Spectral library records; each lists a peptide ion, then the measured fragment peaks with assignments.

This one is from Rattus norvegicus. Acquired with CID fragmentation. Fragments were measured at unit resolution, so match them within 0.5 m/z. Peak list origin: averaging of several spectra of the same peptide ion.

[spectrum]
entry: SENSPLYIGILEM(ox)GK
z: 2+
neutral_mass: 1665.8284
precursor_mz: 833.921
│ m/z │ I │ Ion │
│ 763.5 │ 999 │ y7 │
│ 593.3 │ 559 │ y5 │
│ 625.4 │ 309 │ y11 2+ │
│ 418.2 │ 289 │ b4 │
│ 217.1 │ 174 │ b2 │
│ 400.2 │ 125 │ b4-H2O │
│ 331.2 │ 123 │ b3 │
│ 332.1 │ 121 │  │
│ 515.3 │ 115 │ b5 │
│ 791.4 │ 113 │ b7 │
│ 351.2 │ 111 │ y3 │
│ 487.4 │ 99 │ a5 │
│ 628.4 │ 98 │ b6 │
│ 373.2 │ 93 │ y7-H2O 2+ │
│ 374.3 │ 83 │  │
│ 904.6 │ 83 │ b8 │
│ 944.6 │ 80 │  │
│ 189.1 │ 66 │ a2 │
│ 383.1 │ 63 │  │
│ 334.2 │ 58 │ y3-NH3 │
│ 416.3 │ 57 │  │
│ 651.3 │ 52 │  │
│ 202.1 │ 51 │  │
│ 174.1 │ 47 │  │
│ 359.2 │ 47 │  │
│ 437.3 │ 43 │  │
│ 342.2 │ 40 │  │
│ 286.2 │ 38 │  │
│ 327.2 │ 36 │  │
│ 204.2 │ 34 │ y2 │
│ 345.2 │ 29 │  │
│ 298.2 │ 28 │  │
│ 620.4 │ 27 │  │
│ 506.3 │ 27 │  │
│ 296.2 │ 26 │  │
│ 303.3 │ 25 │ a3 │
│ 314.2 │ 24 │ b3-NH3 │
│ 244.2 │ 24 │  │
│ 393.3 │ 19 │  │
│ 261.2 │ 16 │  │
│ 356.2 │ 16 │  │
│ 175.1 │ 13 │  │
Reliability: 99%

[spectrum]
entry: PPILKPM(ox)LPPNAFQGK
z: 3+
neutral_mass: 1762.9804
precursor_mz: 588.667
│ m/z │ I │ Ion │
│ 834.0 │ 999 │ y15 2+ │
│ 858.5 │ 605 │ y8 │
│ 429.8 │ 421 │ y8 2+ │
│ 761.5 │ 312 │ y7 │
│ 556.3 │ 223 │ y15 3+ │
│ 785.5 │ 221 │ y14 2+ │
│ 729.0 │ 202 │ y13 2+ │
│ 439.8 │ 164 │  │
│ 453.8 │ 163 │ b8 2+ │
│ 802.1 │ 149 │  │
│ 608.3 │ 148 │ y11 2+ or b11 2+ │
│ 557.0 │ 134 │  │
│ 421.8 │ 123 │  │
│ 643.4 │ 111 │ b12 2+ │
│ 809.5 │ 97 │ b15 2+ │
│ 906.6 │ 92 │ b8 │
│ 488.4 │ 86 │  │
│ 842.7 │ 85 │  │
│ 672.3 │ 75 │ y12 2+ │
│ 971.6 │ 67 │ y9 │
│ 502.3 │ 62 │ b9 2+ │
│ 1151.7 │ 62 │  │
│ 204.1 │ 58 │ y2 │
│ 745.5 │ 53 │  │
│ 365.3 │ 52 │  │
│ 479.3 │ 47 │ y4 │
│ 324.3 │ 45 │  │
│ 407.8 │ 44 │  │
│ 211.2 │ 42 │  │
│ 456.3 │ 41 │  │
│ 405.3 │ 37 │  │
│ 308.2 │ 33 │ b3 │
│ 527.3 │ 33 │  │
│ 358.2 │ 32 │  │
│ 391.3 │ 32 │  │
│ 183.2 │ 31 │  │
│ 242.2 │ 31 │  │
│ 315.2 │ 29 │ y3-NH3 │
│ 381.2 │ 29 │  │
│ 332.2 │ 28 │ y3 │
│ 470.3 │ 28 │  │
│ 314.2 │ 24 │ y3-H2O │
│ 373.3 │ 20 │  │
│ 316.7 │ 18 │  │
│ 245.1 │ 17 │  │
│ 129.1 │ 16 │  │
│ 187.1 │ 16 │  │
│ 195.1 │ 15 │ b2 │
│ 186.1 │ 15 │  │
│ 359.2 │ 13 │  │
│ 276.2 │ 11 │  │
│ 309.2 │ 10 │  │
Reliability: 99%

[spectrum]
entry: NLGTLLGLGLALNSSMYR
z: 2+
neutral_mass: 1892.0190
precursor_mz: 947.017
│ m/z │ I │ Ion │
│ 1281.8 │ 999 │ y12 │
│ 1111.6 │ 912 │ y10 │
│ 941.6 │ 307 │ y8 │
│ 1224.8 │ 221 │ y11 │
│ 870.5 │ 215 │ y7 │
│ 757.4 │ 195 │ y6 │
│ 368.2 │ 166 │ b4-H2O │
│ 481.3 │ 148 │ b5-H2O │
│ 652.4 │ 139 │ b7-NH3 │
│ 228.2 │ 90 │ b2 │
│ 634.4 │ 90 │  │
│ 454.3 │ 88 │  │
│ 1666.1 │ 88 │ y16 │
│ 464.3 │ 85 │  │
│ 386.2 │ 85 │ b4 │
│ 567.4 │ 69 │  │
│ 499.3 │ 66 │ b5 │
│ 577.4 │ 65 │  │
│ 643.4 │ 61 │ y5 │
│ 482.3 │ 57 │  │
│ 549.4 │ 57 │  │
│ 200.2 │ 56 │ a2 │
│ 612.4 │ 54 │ b6 │
│ 556.3 │ 51 │ y4 │
│ 453.3 │ 48 │  │
│ 804.5 │ 46 │  │
│ 341.2 │ 45 │  │
│ 584.4 │ 42 │ a6 │
│ 369.2 │ 39 │  │
│ 338.2 │ 35 │ y2 │
│ 606.4 │ 34 │  │
│ 254.2 │ 34 │  │
│ 367.3 │ 31 │  │
│ 285.2 │ 30 │ b3 │
│ 296.2 │ 30 │  │
│ 471.4 │ 29 │ a5 │
│ 175.2 │ 29 │ y1 │
│ 839.6 │ 28 │ b9 │
│ 469.3 │ 27 │ y3 │
│ 669.5 │ 27 │ b7 │
│ 424.3 │ 26 │  │
│ 511.3 │ 25 │  │
│ 437.3 │ 25 │  │
│ 680.5 │ 25 │  │
│ 510.4 │ 24 │  │
│ 353.3 │ 24 │  │
│ 551.3 │ 23 │  │
│ 498.4 │ 22 │  │
│ 381.2 │ 21 │  │
│ 284.2 │ 20 │  │
│ 268.2 │ 20 │ b3-NH3 │
│ 492.3 │ 20 │  │
│ 340.3 │ 19 │  │
│ 532.3 │ 18 │  │
│ 272.2 │ 18 │  │
│ 311.2 │ 16 │  │
│ 342.2 │ 16 │  │
│ 419.3 │ 16 │  │
│ 579.4 │ 15 │  │
│ 527.4 │ 14 │  │
│ 589.4 │ 14 │  │
│ 271.2 │ 12 │  │
│ 211.1 │ 11 │ b2-NH3 │
│ 410.3 │ 11 │  │
Reliability: 99%